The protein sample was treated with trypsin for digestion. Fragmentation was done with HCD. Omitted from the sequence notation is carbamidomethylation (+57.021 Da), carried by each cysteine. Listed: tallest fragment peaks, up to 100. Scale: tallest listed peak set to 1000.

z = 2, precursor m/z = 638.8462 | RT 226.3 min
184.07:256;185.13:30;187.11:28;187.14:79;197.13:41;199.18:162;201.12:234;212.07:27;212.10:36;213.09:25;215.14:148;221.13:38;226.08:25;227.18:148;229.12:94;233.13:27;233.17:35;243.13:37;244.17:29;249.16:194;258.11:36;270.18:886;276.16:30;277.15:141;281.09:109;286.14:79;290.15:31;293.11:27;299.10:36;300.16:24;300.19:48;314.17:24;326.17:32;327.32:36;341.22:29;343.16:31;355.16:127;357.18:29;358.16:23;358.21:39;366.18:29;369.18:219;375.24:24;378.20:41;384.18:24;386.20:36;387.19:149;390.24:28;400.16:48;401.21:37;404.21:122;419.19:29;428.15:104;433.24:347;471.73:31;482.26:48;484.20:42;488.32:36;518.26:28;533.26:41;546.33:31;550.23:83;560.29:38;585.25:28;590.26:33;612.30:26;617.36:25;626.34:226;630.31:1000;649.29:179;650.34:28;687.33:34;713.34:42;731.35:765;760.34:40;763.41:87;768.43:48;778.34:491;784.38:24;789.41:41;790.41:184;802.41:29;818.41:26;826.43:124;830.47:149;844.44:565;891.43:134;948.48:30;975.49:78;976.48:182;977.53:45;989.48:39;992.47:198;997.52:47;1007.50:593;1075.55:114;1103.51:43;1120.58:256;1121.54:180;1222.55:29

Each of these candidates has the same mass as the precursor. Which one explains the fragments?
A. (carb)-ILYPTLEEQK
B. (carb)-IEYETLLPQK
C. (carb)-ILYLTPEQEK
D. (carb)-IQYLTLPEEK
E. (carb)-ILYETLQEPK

Answer: C
Matched b and y ions stand at 7 for A, 2 for B, 12 for C, 2 for D and 7 for E.

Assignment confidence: very high, 99%
What each peak is: 187.14 [LT-CO internal] | 197.13 [LT-H2O internal] | 215.14 [LT internal] | 249.16 [LY-CO internal] | 258.11 [EQ internal] | 270.18 [b2] | 276.16 [y2] | 277.15 [LY internal] | 355.16 [PEQ internal] | 357.18 [y6-H2O++] | 366.18 [y6++] | 378.20 [YLT internal] | 386.20 [y3-H2O] | 387.19 [y3-NH3] | 390.24 [LYL internal] | 404.21 [y3] | 433.24 [b3] | 484.20 [PEQE internal] | 533.26 [y4] | 546.33 [b4] | 612.30 [y5-H2O] | 630.31 [y5] | 713.34 [y6-H2O] | 731.35 [y6] | 826.43 [y7-H2O] | 844.44 [y7] | 1007.50 [y8] | 1120.58 [y9]